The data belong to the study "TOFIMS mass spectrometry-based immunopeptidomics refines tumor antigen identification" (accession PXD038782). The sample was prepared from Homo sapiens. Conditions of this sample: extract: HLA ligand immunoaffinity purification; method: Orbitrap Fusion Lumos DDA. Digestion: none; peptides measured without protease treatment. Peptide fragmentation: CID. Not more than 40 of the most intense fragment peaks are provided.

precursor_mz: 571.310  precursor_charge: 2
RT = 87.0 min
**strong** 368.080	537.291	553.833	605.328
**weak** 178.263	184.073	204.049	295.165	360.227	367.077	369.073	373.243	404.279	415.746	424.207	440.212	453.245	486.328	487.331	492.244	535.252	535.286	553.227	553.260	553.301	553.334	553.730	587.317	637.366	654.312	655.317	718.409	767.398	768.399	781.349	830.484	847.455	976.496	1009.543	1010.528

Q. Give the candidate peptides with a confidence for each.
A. VYSAAILEYL
ID confidence: 99%

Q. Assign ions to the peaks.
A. 295.165 = y2 | 424.207 = y3 | 492.244 = b5 | 537.291 = y4 | 587.317 = b6-H2O | 605.328 = b6 | 718.409 = b7 | 847.455 = b8

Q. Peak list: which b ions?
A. b5, b6, b7 and b8.

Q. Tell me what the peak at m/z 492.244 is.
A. The identity of the m/z 492.244 peak is b5: the first 5 residues (VYSAA), charge 1+.

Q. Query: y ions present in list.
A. y2, y3 and y4.

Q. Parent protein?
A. Histone H2A.Z (H2AZ1, P0C0S5), residues 53 to 62 (other genes whose proteins hold it: 1).